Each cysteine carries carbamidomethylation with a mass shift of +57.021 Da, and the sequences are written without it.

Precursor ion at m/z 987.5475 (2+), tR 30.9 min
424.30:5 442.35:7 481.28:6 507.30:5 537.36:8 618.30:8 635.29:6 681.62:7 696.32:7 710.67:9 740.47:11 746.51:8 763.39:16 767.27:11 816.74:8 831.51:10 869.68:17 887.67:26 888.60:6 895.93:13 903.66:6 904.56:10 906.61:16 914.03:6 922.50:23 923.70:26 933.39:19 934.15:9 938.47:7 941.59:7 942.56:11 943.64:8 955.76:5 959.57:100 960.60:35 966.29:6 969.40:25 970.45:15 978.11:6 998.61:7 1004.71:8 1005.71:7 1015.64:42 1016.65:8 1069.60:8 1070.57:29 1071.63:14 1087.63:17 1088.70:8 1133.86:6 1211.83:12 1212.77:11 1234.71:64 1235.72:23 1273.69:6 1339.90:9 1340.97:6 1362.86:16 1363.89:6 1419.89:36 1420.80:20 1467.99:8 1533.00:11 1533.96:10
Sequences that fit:
  IAGTVLGKFQPVQQCTVK (confidence 99%)
Molecular formula: C88H148N24O25S
Theoretical neutral mass: 1973.0768 Da
Precursor mass error: +1.8 ppm
Share of listed intensity explained: 73%
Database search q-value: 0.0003
Protein: Dihydroneopterin aldolase (folB, P28823)
Location: 79-96
Species: Bacillus subtilis
Observed mass: 1973.080 Da
Fragment assignments:
- b5-H2O, 424.30
- b5, 442.35
- y4, 507.30
- b6-H2O, 537.36
- y5-NH3 or y10^2, 618.30
- y5, 635.29
- y12^2, 710.67
- b8, 740.47
- y6-NH3, 746.51
- y6, 763.39
- y13^2, 767.27
- y14^2, 816.74
- b9-H2O, 869.68
- b9, 887.67
- b9 13C, 888.60
- y8-H2O, 941.59
- y8-NH3, 942.56
- y8-NH3 13C, 943.64
- y8, 959.57
- y8 13C, 960.60
- b10-NH3, 998.61
- b10, 1015.64
- b10 13C, 1016.65
- y9-H2O, 1069.60
- y9-NH3, 1070.57
- y9-NH3 13C, 1071.63
- y9, 1087.63
- y9 13C, 1088.70
- b12, 1211.83
- b12 13C, 1212.77
- y10, 1234.71
- y10 13C, 1235.72
- b13, 1339.90
- b13 13C, 1340.97
- y11, 1362.86
- y11 13C, 1363.89
- y12, 1419.89
- y12 13C, 1420.80
- b14, 1467.99
- y13, 1533.00
- y13 13C, 1533.96

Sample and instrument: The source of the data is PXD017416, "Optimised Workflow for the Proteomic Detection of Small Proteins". Sample: Bacillus subtilis subsp. subtilis str. 168. Conditions of this sample: strain: 168 trp+; material: cells (intracellular proteins); extract: Arg-C digest; method: LTQ Orbitrap Elite, CID. The fragmentation method was CID. Fragments were measured at unit resolution, so match them within 0.5 m/z.